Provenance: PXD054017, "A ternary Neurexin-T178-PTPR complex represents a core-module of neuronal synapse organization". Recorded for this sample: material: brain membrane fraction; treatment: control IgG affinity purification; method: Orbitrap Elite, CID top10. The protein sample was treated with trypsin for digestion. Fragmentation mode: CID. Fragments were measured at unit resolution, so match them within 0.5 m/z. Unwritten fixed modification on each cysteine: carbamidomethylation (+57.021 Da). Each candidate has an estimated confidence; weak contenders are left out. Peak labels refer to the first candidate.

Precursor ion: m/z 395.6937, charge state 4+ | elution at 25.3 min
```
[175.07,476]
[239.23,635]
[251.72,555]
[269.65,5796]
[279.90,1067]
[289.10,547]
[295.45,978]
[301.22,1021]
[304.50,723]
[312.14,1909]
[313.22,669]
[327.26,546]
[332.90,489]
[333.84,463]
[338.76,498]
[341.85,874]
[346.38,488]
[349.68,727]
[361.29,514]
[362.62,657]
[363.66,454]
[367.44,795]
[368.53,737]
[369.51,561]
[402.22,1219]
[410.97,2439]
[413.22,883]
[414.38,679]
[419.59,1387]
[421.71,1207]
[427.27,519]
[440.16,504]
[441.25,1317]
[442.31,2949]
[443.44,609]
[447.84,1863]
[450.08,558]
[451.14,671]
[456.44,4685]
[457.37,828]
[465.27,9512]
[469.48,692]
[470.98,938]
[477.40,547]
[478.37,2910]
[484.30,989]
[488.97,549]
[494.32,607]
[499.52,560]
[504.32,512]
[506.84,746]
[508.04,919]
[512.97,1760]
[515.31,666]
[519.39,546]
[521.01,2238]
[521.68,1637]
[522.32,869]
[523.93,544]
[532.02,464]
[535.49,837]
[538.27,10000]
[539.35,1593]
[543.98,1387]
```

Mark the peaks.
175.07 y1+, 269.65 y4++, 312.14 y2+, 341.85 b6++, 421.71 b7++, 441.25 y3+, 456.44 b8-H2O++, 465.27 b8++, 478.37 y8++, 494.32 b4+, 521.68 b9++, 538.27 y4+, 539.35 y4+ isotope, 543.98 y9++

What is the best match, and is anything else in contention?
KLHDMGCSLPEHR
Confidence in the match: 99%